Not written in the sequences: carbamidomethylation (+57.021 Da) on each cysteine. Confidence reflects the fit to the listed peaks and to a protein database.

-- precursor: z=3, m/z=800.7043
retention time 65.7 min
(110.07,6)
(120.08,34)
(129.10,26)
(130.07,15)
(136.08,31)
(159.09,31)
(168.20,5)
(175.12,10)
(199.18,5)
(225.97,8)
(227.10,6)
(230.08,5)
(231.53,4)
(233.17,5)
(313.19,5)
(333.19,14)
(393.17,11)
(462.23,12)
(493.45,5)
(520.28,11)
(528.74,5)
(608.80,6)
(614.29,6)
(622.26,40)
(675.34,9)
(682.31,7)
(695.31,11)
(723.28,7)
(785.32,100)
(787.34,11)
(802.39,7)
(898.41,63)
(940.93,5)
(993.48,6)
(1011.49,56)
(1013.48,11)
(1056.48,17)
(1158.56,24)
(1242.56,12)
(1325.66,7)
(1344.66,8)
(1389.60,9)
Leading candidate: LKDYPEYM(ox)WFLLYCEGTR, secure, 99%
Mass error: -2.3 ppm; Backbone bonds with an ion: 10 of 17; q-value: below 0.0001; Species: Scophthalmus maximus; Precursor neutral mass: 2399.091 Da
Peaks accounted for:
(110.07,6) (n/a)
(120.08,34) (immonium F)
(129.10,26) (n/a)
(130.07,15) (n/a)
(136.08,31) (immonium Y)
(159.09,31) (immonium W)
(168.20,5) (n/a)
(175.12,10) (y_1)
(199.18,5) (n/a)
(225.97,8) (n/a)
(227.10,6) (internal-PE)
(230.08,5) (n/a)
(231.53,4) (n/a)
(233.17,5) (n/a)
(313.19,5) (n/a)
(333.19,14) (y_3)
(393.17,11) (y_6^2)
(462.23,12) (y_4)
(493.45,5) (n/a)
(520.28,11) (b_4)
(528.74,5) (b_8^2)
(608.80,6) (n/a)
(614.29,6) (n/a)
(622.26,40) (y_5)
(675.34,9) (n/a)
(682.31,7) (n/a)
(695.31,11) (b_10^2)
(723.28,7) (internal-PEYM(ox)W)
(785.32,100) (y_6)
(787.34,11) (n/a)
(802.39,7) (n/a)
(898.41,63) (y_7)
(940.93,5) (y_14^2)
(993.48,6) (y_8-18)
(1011.49,56) (y_8)
(1013.48,11) (n/a)
(1056.48,17) (b_8)
(1158.56,24) (y_9)
(1242.56,12) (b_9)
(1325.66,7) (n/a)
(1344.66,8) (y_10)
(1389.60,9) (b_10)

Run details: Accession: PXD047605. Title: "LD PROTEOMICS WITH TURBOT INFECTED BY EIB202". Derived from Scophthalmus maximus. Turbot were injected intraperitoneally with PBS, live Edwardsiella piscicida EIB202, or inactivated EIB202 to test how immune stimulation changes the liver lipid droplet proteome. Liver lipid droplets were isolated 48 hours after injection and analysed by label-free quantitative proteomics. Conditions of this sample: material: liver lipid droplets; time: 48 hours post-injection; treatment: PBS injection (control). Cleavage enzyme: trypsin. These are HCD spectra acquired on Q Exactive HF.